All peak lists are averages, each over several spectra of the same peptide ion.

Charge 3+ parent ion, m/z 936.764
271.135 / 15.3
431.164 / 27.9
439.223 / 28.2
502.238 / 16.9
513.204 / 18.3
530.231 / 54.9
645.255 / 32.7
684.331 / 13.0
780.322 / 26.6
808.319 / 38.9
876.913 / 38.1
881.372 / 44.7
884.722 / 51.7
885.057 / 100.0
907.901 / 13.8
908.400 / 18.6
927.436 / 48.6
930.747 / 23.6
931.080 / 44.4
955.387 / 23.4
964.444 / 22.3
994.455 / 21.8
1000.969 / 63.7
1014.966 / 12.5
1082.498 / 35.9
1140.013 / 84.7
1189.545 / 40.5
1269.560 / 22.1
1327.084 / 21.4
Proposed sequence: GVNC[+57.0215]VDYFTGGDRPYLITGSDDSTAK - 90%
Modifications: carbamidomethylation on C4
Matched intensity: 95%
Bond coverage: 12 of 25
Order taken from the database: G1-V2, G10-R13, P14-L16, G19-K26
Explained peaks: 885.057 -> y24+++ isotope; 1140.013 -> y21++; 1000.969 -> y19++; 530.231 -> b5; 884.722 -> y24+++; 927.436 -> y18++; 881.372 -> y9; 931.080 -> prec-NH3+++; 1189.545 -> y22++; 808.319 -> b7; 876.913 -> y17++; 1082.498 -> y20++; 645.255 -> b6; 431.164 -> b4; 780.322 -> y8; 930.747 -> prec-H2O+++; 955.387 -> b8; 964.444 -> b17++; 1269.560 -> y23++; 994.455 -> y10; 908.400 -> b16++ isotope; 513.204 -> b5-NH3; 502.238 -> a5; 271.135 -> b3; 907.901 -> b16++; 684.331 -> y13++; 1014.966 -> b18++

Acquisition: Sample organism: Zea mays. Fragmentation type: CID.